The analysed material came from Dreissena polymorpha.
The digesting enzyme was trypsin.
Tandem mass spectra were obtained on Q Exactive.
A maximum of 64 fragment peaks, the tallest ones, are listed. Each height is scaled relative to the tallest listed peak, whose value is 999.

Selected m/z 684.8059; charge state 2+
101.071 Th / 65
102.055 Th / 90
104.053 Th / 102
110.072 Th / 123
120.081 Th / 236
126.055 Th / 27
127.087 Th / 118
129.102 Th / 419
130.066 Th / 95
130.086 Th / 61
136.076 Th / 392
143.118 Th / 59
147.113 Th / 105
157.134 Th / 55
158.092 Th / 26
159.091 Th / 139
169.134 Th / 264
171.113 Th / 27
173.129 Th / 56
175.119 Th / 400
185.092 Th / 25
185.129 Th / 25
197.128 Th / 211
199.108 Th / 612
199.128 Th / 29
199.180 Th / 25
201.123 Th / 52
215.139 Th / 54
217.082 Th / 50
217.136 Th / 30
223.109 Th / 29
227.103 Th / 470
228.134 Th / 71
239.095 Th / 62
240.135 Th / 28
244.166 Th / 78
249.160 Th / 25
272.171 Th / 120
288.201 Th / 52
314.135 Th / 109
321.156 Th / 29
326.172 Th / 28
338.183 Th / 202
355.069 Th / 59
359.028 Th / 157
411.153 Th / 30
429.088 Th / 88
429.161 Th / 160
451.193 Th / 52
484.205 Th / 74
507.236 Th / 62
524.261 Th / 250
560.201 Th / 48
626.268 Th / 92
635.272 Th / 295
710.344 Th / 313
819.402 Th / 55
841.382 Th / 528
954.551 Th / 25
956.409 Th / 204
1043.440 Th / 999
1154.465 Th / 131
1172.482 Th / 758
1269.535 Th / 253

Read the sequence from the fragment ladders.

A precursor at m/z 684.8059 with charge 2+ means a neutral mass of 1367.597 Da.

y series, C-terminal residue first, counted from water plus a proton (19.018):
y1 175.119: +156.101 = R
y2 338.183: +163.064 = Y
y3 524.261: +186.078 = W
y4 710.344: +186.083 = W
y5 841.382: +131.038 = M
y6 956.409: +115.027 = D
y7 1043.440: +87.031 = S
y8 1172.482: +129.042 = E
y9 1269.535: +97.053 = P
From the last y ion to the whole peptide (MH+): 99.07 = V

Beginning at a proton (1.007), read the b ions from the N-terminus:
b2 197.128: +196.121 = a gap that may be P + V (this step gives no order)
b3 326.172: +129.044 = E

This spectrum was matched to VPESDMWWYR, which has a computed mass of 1367.597 Da.

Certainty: 99%
Fragment ions: 102.06 (imm E) | 104.05 (imm M) | 136.08 (imm Y) | 158.09 (y1-NH3) | 159.09 (imm W) | 169.13 (a2) | 175.12 (y1) | 197.13 (b2) | 199.11 (PE-CO internal) | 217.08 (ES internal) | 227.10 (PE internal) | 314.14 (PES internal) | 321.16 (y2-NH3) | 326.17 (b3) | 338.18 (y2) | 429.16 (PESD internal) | 507.24 (y3-NH3) | 524.26 (y3) | 560.20 (PESDM internal) | 626.27 (y9-H2O^2) | 635.27 (y9^2) | 710.34 (y4) | 841.38 (y5) | 956.41 (y6) | 1043.44 (y7) | 1154.47 (y8-H2O) | 1172.48 (y8) | 1269.54 (y9)